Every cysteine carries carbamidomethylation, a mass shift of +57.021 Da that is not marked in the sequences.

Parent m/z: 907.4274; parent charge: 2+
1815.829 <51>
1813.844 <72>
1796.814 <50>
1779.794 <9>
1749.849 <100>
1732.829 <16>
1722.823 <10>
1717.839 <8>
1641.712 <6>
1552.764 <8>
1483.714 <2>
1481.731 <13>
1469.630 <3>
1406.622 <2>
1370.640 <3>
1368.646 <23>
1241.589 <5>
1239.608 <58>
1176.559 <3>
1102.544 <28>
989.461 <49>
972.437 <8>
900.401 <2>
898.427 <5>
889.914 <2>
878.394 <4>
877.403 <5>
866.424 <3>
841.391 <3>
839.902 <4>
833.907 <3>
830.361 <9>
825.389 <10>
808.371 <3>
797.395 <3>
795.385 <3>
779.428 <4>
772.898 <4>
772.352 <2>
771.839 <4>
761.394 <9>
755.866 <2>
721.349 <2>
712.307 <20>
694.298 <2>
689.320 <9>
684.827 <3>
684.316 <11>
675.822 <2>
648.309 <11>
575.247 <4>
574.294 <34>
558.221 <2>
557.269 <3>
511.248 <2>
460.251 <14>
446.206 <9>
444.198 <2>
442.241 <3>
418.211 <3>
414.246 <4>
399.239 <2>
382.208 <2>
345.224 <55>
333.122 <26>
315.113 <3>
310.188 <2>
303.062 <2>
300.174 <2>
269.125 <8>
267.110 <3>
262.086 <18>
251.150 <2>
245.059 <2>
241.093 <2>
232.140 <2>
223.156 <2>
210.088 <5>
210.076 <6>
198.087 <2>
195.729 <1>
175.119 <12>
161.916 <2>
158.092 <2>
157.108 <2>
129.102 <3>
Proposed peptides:
1. NSMLEM[Oxidation]GEIIVNEYR - 0.70
2. NSMLM[Oxidation]EGEIIVNEYR - 0.05
Fragment matches for the leading candidate:
* 175.119 = y1
* 1239.608 = y10
* 1368.646 = y11
* 684.827 = y11^2
* 1481.731 = y12
* 333.122 = b3
* 446.206 = b4
* 575.247 = b5
* 157.108 = y1-H2O
* 158.092 = y1-NH3
* 675.822 = y11-H2O^2
* 315.113 = b3-H2O
* 558.221 = b5-NH3
* 418.211 = a4
* 898.427 = prec-H2O^2
* 1813.844 = prec

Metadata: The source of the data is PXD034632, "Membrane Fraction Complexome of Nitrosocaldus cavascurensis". Species of origin: Candidatus Nitrosocaldus cavascurensis. Recorded for this sample: material: cell membrane fraction; medium: freshwater medium with 1 mM ammonium chloride and 1 mM pyruvate; setting: bioreactor batch culture at 68 °C, pH 7.0; extract: n-dodecyl-beta-D-maltoside solubilized membrane proteins, blue-native PAGE gel bands. Proteolysis was carried out with trypsin. Spectra from Q Exactive HF. Peaks come from MaxQuant's processed lists, in which most multiply charged fragments are given as 1+.